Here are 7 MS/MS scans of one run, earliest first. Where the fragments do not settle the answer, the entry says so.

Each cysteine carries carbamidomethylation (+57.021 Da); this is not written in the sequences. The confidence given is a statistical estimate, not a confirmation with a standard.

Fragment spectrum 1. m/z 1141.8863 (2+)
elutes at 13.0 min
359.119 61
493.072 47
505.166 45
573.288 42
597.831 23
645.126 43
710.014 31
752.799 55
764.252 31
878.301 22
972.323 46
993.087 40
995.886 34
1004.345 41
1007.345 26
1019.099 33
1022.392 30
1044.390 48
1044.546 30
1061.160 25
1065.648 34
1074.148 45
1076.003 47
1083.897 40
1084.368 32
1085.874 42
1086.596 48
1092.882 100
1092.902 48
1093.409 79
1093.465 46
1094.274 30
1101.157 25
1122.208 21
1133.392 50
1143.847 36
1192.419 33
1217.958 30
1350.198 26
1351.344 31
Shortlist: {"LEGDRS(ph)EGS(ph)GQENENEDEE": "uncertain"}
Labelled peaks: 764.252 (y6), 878.301 (y7), 1007.345 (y8), 1092.902 (parent-H3PO4(2+)), 1093.409 (parent-H3PO4(2+) isotope), 1133.392 (parent-NH3(2+)), 1192.419 (y10)

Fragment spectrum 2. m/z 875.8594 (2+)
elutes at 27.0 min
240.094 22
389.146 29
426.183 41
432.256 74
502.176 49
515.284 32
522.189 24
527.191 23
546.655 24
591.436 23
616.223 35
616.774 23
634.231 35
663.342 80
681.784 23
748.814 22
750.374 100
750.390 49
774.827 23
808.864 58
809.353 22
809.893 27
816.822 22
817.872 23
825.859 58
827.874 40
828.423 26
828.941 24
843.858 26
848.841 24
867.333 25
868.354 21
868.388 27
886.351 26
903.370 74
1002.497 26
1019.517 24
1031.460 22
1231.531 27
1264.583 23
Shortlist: {"EQMMNSS(ph)ISSGSGSLR": "favoured", "EQMMNS(ph)SISSGSGSLR": "outside chance"}
The fragments leave the site open.
Species: Homo sapiens
Labelled peaks (best match): 389.146 (b3), 432.256 (y4), 502.176 (b4-H2O), 616.223 (b5-H2O), 634.231 (b5), 663.342 (y7), 681.784 (y13(2+)), 750.374 (y8), 903.370 (b8-H3PO4), 1019.517 (y11-H3PO4), 1231.531 (y12)

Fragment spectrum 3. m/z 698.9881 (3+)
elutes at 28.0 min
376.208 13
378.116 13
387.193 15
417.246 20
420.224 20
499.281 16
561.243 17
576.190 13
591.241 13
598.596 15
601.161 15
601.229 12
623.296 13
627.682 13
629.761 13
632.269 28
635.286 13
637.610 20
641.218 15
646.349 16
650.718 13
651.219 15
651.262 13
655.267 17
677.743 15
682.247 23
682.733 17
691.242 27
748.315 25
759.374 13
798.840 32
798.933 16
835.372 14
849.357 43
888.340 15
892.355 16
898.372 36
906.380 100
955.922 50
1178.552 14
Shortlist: {"ALVNTTGY(ph)QNDSPLHDAAK": "probable"}
Species: Homo sapiens
Residues the ladder does not order: A1-L2, G7-S12, P13-K19
Labelled peaks: 376.208 (y7(2+)), 387.193 (y4-NH3), 499.281 (b5), 601.161 (Y(ph)QND internal), 637.610 (y17(3+)), 748.315 (y13(2+)), 798.840 (y14(2+)), 849.357 (y15(2+)), 906.380 (y16(2+)), 955.922 (y17(2+)), 1178.552 (y11-NH3)

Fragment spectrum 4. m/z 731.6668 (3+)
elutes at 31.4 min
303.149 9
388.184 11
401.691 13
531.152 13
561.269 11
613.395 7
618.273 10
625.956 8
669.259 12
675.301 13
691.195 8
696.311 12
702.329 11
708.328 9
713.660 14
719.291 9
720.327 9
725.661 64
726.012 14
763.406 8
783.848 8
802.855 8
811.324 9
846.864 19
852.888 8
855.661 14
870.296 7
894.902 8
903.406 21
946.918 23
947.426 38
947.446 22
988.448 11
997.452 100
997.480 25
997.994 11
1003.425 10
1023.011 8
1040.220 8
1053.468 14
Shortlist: {"AQTSLESQFTDRY(ph)PDNLK": "uncertain"}
Labelled peaks: 388.184 (b4), 725.661 (parent-H2O(3+)), 811.324 (y6-H2O), 846.864 (y13(2+)), 894.902 (y14-NH3(2+)), 903.406 (y14(2+)), 946.918 (y15(2+)), 947.426 (y15(2+) isotope), 988.448 (y16-H2O(2+)), 997.452 (y16(2+))

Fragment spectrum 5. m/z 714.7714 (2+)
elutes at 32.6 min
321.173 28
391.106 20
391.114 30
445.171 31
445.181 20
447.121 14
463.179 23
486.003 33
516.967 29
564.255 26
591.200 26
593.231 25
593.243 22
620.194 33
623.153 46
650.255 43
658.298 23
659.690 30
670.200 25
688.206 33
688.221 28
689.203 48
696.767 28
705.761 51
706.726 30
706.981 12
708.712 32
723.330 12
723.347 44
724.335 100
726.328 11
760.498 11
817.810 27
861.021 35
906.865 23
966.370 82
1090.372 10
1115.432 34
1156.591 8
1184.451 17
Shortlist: {"EDAFY(ph)SWESSK": "probable"}
Species: Homo sapiens
Residues the ladder does not order: A3-F4, S6-E8, S9-K11
Labelled peaks: 321.173 (y3), 445.171 (b4-H2O), 463.179 (b4), 650.255 (y10(2+)), 688.206 (b5-H2O), 705.761 (parent-H2O(2+)), 723.330 (y6), 966.370 (y7), 1090.372 (b8-H2O), 1184.451 (y9)

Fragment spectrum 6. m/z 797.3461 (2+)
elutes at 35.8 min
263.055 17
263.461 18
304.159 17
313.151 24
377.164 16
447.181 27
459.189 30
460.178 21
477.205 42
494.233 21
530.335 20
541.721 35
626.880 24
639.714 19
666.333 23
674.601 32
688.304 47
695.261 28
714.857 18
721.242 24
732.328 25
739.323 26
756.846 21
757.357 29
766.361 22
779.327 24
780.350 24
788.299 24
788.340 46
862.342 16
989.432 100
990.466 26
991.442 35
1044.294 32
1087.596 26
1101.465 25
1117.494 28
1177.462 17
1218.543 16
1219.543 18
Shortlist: {"DM(ox)LTQTY(ph)DLIER": "probable"}
Species: Homo sapiens
Residues the ladder does not order: D1-L3, T6-D8, E11-R12
Labelled peaks: 304.159 (y2), 459.189 (b4-H2O), 477.205 (b4), 530.335 (y4), 688.304 (b6-H2O), 788.340 (parent-H2O(2+)), 989.432 (y7), 1117.494 (y8), 1177.462 (b9), 1218.543 (y9), 1219.543 (y9 isotope)

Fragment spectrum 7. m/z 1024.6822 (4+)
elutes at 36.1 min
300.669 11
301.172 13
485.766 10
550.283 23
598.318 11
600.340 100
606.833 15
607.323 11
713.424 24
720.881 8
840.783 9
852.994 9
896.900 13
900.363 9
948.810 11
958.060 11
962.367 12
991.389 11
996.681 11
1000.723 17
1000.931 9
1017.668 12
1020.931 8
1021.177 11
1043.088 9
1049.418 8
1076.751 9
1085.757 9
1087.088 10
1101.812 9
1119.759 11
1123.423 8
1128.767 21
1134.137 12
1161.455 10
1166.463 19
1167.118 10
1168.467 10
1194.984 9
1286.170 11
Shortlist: {"LKNGFPHPEPDCNPSEAAS(ph)EESNS(ph)EIEQEIPVEQK": "outside chance", "LKNGFPHPEPDCNPS(ph)EAASEESNS(ph)EIEQEIPVEQK": "outside chance", "LKNGFPHPEPDCNPSEAASEES(ph)NS(ph)EIEQEIPVEQK": "outside chance", "LKNGFPHPEPDCNPSEAAS(ph)EES(ph)NSEIEQEIPVEQK": "outside chance"}
The fragments leave the site open.
Labelled peaks (best match): 300.669 (y5(2+)), 485.766 (y8(2+)), 550.283 (y9(2+)), 598.318 (y10-NH3(2+)), 600.340 (y5), 606.833 (y10(2+)), 713.424 (y6), 1194.984 (y20-NH3(2+))

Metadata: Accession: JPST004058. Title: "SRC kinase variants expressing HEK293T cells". The sample under study is from Homo sapiens. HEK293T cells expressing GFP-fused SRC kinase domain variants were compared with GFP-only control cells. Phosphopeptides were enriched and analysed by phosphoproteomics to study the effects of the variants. Sample details: strain: HEK293T; material: cell lysate; extract: TiO2 phosphopeptide enrichment. The sample was digested using trypsin.